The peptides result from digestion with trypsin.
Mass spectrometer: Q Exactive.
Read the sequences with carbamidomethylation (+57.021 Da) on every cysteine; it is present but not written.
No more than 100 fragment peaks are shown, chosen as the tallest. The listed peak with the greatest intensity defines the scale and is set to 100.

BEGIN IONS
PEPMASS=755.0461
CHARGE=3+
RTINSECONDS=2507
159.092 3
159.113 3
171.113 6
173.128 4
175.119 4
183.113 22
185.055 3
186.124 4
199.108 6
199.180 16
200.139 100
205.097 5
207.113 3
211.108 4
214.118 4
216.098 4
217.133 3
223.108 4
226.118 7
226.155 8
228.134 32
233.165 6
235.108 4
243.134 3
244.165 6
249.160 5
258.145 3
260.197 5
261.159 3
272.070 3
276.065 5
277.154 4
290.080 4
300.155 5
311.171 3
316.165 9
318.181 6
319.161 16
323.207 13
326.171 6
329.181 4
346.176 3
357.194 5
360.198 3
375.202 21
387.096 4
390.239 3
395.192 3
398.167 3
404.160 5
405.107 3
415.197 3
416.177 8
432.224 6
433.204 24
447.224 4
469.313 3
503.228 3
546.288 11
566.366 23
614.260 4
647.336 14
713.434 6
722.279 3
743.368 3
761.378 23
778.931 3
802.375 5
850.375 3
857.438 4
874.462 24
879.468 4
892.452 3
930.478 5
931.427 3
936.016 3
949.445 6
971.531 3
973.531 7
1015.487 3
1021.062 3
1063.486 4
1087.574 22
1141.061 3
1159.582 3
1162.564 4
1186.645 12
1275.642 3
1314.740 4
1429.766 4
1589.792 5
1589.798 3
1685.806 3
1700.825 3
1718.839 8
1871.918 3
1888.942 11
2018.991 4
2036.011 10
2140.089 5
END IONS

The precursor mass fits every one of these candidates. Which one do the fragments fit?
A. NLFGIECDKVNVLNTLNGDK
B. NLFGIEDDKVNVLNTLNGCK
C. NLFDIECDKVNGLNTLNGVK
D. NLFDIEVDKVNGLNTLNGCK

Answer A: NLFGIECDKVNVLNTLNGDK. Count of matched b and y ions: 18 for A, 7 for B, 4 for C and 4 for D.

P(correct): 90%
What each peak is: 319.16 y3; 433.20 y4; 546.29 y5; 647.34 y6; 761.38 y7; 874.46 y8; 973.53 y9; 1087.57 y10; 1186.65 y11; 1314.74 y12; 1429.77 y13; 1589.79 y14; 1718.84 y15; 1888.94 y17; 2036.01 y18; 228.13 b2; 375.20 b3; 432.22 b4; 416.18 y4-NH3; 743.37 y7-H2O; 857.44 y8-NH3; 1871.92 y17-NH3; 2018.99 y18-NH3; 211.11 b2-NH3; 357.19 b3-H2O; 415.20 b4-NH3; 1700.83 b15-NH3; 200.14 a2; 171.11 internal GI; 186.12 internal VN-CO; 205.10 internal FG; 214.12 internal VN; 216.10 internal NT; 233.17 internal LF-CO; 243.13 internal IE; 261.16 internal LF; 272.07 internal EC-H2O; 276.07 internal CD; 290.08 internal EC; 300.16 internal GIE; 311.17 internal LNT-H2O; 318.18 internal LFG; 329.18 internal LNT; 387.10 internal ECD-H2O; 404.16 internal CDK; 405.11 internal ECD; 447.22 internal FGIE; 503.23 internal CDKV